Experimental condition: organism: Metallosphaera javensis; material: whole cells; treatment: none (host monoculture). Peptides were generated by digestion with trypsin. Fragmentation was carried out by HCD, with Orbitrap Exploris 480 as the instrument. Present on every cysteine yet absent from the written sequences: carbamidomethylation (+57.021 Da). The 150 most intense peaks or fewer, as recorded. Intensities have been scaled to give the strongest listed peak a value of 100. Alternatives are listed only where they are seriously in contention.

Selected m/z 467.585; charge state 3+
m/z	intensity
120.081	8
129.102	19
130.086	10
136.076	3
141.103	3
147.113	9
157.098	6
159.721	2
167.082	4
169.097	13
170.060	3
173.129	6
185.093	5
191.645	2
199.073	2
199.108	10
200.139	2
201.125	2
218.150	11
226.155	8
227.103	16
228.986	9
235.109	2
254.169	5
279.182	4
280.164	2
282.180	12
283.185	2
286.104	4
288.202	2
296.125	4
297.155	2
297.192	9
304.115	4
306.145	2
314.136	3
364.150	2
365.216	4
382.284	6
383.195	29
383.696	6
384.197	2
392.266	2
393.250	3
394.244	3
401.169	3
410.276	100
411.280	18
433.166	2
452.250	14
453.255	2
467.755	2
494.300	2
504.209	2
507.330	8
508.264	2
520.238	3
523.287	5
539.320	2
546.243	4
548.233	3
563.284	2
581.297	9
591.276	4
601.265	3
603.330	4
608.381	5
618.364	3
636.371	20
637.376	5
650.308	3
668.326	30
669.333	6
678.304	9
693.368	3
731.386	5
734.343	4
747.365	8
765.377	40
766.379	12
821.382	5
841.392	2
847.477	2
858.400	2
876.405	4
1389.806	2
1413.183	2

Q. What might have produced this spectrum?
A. KPAIPEPSESFAK (0.99)

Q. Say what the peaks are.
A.
F immonium 120.081
y1-H2O 129.102
y1-NH3 130.086
internal PA-CO 141.103
y1 147.113
internal PS-CO 157.098
internal PS-H2O 167.082
internal PA 169.097
internal PS 185.093
internal PE-CO 199.108
y2-H2O 200.139
y2-NH3 201.125
y2 218.150
b2 226.155
internal PE 227.103
internal SF 235.109
b5++ 254.169
b3-H2O 279.182
b3-NH3 280.164
internal PAI 282.180
internal PAI 13C 283.185
internal SES-H2O 286.104
internal EPS-H2O 296.125
b3 297.192
internal SES 304.115
internal SFA 306.145
internal EPS 314.136
internal ESF 364.150
y3 365.216
a4 382.284
y7++ 383.195
y7++ 13C 383.696
y7++ 13C2 384.197
b4-H2O 392.266
b4-NH3 393.250
internal PSES 401.169
b4 410.276
b4 13C 411.280
y4 452.250
y4 13C 453.255
b5 507.330
internal PSESF 548.233
y5-H2O 563.284
y5 581.297
a6 608.381
b6-H2O 618.364
b6 636.371
b6 13C 637.376
y6-H2O 650.308
y6 668.326
y6 13C 669.333
y7-H2O 747.365
y7 765.377
y7 13C 766.379
y8-H2O 876.405

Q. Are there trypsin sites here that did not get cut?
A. No, none.